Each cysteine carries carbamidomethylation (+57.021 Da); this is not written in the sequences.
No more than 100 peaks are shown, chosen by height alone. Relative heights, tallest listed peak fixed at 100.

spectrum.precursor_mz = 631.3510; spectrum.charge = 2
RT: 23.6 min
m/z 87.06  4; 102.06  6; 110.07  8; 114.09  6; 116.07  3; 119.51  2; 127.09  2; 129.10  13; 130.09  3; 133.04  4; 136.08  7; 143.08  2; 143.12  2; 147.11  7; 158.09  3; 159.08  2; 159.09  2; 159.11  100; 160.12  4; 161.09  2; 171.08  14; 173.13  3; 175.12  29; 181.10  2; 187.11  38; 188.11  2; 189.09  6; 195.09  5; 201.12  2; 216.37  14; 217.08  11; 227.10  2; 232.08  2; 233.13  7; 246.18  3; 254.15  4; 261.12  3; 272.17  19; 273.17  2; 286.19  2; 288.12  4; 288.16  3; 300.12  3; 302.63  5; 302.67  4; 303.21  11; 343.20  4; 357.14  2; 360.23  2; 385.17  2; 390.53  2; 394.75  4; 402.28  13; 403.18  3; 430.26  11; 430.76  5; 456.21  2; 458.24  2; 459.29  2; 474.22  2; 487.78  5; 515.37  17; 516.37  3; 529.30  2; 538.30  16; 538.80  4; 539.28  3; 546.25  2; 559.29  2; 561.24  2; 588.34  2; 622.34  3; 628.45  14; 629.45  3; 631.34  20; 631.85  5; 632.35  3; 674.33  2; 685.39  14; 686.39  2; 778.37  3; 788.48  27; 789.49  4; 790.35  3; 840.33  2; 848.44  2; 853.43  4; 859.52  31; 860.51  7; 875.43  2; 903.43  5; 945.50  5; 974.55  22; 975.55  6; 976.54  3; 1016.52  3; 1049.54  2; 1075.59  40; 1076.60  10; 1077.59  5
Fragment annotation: y1 +R at 175.12, y2 +K at 303.21, y3 +V at 402.28, y4 +L at 515.37, y5 +L at 628.45, y6 +C at 788.48, y6 2+ at 394.75, y7 +A at 859.52, y7 2+ at 430.26, y8 +D at 974.55, y8 2+ at 487.78, y9 +T at 1075.59, y9 2+ at 538.30, b2 +SV at 187.11, b3 +T at 288.16, b4 +D at 403.18, b5 +A at 474.22, y1-NH3 at 158.09, y2-NH3 at 286.19, y9-H2O 2+ at 529.30, b4-H2O at 385.17, b5-H2O at 456.21, a2 at 159.11, p-H2O 2+ at 622.34, internal VT-CO at 173.13, internal TD-CO at 189.09, internal VT at 201.12, internal TD at 217.08, internal AC at 232.08, internal TDA at 288.12, internal ACLL at 458.24, imm C(cam) at 133.04, a2 isotope at 160.12, b2 isotope at 188.11, y7 2+ isotope at 430.76, y4 isotope at 516.37, y9 2+ isotope at 538.80, y5 isotope at 629.45, y6 isotope at 789.49, y7 isotope at 860.51, y8 isotope at 975.55, y8 2nd isotope at 976.54, y9 isotope at 1076.60
Best match: SVTDACLLVKR
Certainty: 0.99
Chemical formula: C53H96N16O17S
Monoisotopic mass: 1260.6860 Da
Matched intensity: 65%
Bond coverage: 9 of 10
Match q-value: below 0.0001
From protein: Hypoxanthine phosphoribosyltransferase (EmuJ_000758800, A0A068YCV1)
Location: 206-216
Order taken from the database: S1-V2

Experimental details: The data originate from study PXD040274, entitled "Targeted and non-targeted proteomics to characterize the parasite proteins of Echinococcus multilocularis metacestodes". This one is from Echinococcus multilocularis. Sample details: material: metacestode vesicle tissue; method: nanoLC C18, Q Exactive, data-dependent label-free. Enzyme used for proteolysis: trypsin. Acquired with HCD fragmentation.